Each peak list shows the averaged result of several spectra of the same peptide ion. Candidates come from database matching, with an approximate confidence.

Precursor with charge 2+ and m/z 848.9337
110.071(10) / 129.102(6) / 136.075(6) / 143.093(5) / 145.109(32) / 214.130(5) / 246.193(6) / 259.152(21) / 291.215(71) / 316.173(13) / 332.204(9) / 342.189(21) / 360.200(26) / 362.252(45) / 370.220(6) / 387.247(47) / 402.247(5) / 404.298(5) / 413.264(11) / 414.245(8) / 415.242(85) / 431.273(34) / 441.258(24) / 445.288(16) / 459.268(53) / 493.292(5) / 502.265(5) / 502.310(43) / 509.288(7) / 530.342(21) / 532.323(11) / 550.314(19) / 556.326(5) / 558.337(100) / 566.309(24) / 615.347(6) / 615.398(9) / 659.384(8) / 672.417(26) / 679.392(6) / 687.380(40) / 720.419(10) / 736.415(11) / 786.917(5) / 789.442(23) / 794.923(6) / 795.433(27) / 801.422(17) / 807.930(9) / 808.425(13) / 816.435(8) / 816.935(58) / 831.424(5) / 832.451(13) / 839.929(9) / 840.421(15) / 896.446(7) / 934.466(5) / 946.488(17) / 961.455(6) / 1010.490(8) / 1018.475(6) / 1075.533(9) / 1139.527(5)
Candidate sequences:
* [+144.1021]-NTVVENC[+57.0215]GLGM[+15.9949]AK[+144.1021] (high, 99%)
Modifications: an iTRAQ 4-plex tag on the N-terminus, carbamidomethylation on C7, oxidation on M11 and an iTRAQ 4-plex tag on K13; Monoisotopic mass: 1695.8528 Da; Bonds covered: 12 of 12; Residues the ladder does not order: none
Matched peaks:
  291.215 y1
  362.252 y2
  509.288 y3
  566.309 y4
  679.392 y5
  736.415 y6
  896.446 y7
  1010.490 y8
  1139.527 y9
  259.152 b1
  360.200 b2
  459.268 b3
  558.337 b4
  687.380 b5
  801.422 b6
  961.455 b7
  1018.475 b8
  445.288 y3-64
  502.310 y4-64
  615.398 y5-64
  672.417 y6-64
  832.451 y7-64
  946.488 y8-64
  1075.533 y9-64
  342.189 b2-18
  441.258 b3-18
  332.204 a2
  431.273 a3
  530.342 a4
  659.384 a5
  816.935 precursor-64^2
  839.929 precursor-18^2
  840.421 precursor-17^2
  145.109 intact tag

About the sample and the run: This one is from Plasmodium falciparum. Peptides were fragmented with HCD.